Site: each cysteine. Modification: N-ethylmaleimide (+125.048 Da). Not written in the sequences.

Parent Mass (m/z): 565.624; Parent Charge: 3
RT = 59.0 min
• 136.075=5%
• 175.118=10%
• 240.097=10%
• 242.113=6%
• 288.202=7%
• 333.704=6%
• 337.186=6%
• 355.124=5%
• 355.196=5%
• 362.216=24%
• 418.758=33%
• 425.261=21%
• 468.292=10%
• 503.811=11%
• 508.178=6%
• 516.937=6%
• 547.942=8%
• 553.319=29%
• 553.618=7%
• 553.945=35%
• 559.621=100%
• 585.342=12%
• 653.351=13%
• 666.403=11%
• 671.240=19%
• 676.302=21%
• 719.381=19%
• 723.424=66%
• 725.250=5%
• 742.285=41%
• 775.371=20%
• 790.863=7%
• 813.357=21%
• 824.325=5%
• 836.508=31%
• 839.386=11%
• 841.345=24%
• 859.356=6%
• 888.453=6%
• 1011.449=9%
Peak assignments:
136.075  imm Y
175.118  y1
240.097  b2-H2O
288.202  y2
333.704  y5²⁺
355.124  b3-H2O
362.216  y6²⁺
418.758  y7²⁺
425.261  y3
468.292  y8²⁺
503.811  y9²⁺
508.178  b4-H2O
553.319  y4
559.621  prec-H2O³⁺
585.342  y10²⁺
653.351  y11-NH3²⁺
666.403  y5
671.240  b5-H2O
719.381  y12²⁺
723.424  y6
742.285  b6-H2O
836.508  y7
841.345  b7-H2O
859.356  b7
1011.449  b9-H2O
Sequence: EQDH(ox)YAVLGLQHLR [more likely than not, 75%]

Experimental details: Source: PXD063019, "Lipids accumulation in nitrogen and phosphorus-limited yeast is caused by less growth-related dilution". The study's record names Yarrowia lipolytica and Rhodotorula toruloides. Sample conditions: strain: IFO0880; material: cells; method: label-free data-dependent acquisition, Orbitrap Fusion Lumos. The sample was digested using trypsin. Fragmentation mode: HCD.